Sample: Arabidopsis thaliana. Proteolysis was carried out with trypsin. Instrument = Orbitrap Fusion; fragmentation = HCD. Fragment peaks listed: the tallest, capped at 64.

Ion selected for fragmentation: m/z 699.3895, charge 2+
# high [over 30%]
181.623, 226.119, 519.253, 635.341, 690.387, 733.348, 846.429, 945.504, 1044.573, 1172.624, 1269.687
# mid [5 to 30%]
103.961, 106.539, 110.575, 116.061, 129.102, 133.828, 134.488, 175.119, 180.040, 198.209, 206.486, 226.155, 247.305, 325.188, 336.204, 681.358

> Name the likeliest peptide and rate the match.
KPQVVLVDQSER
How sure: 99%

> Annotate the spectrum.
175.119 → y1
226.119 → internal PQ
226.155 → b2
325.188 → internal PQV
336.204 → b3-H2O
519.253 → y4
635.341 → y11^2+
690.387 → prec-H2O^2+
733.348 → y6
846.429 → y7
945.504 → y8
1044.573 → y9
1172.624 → y10
1269.687 → y11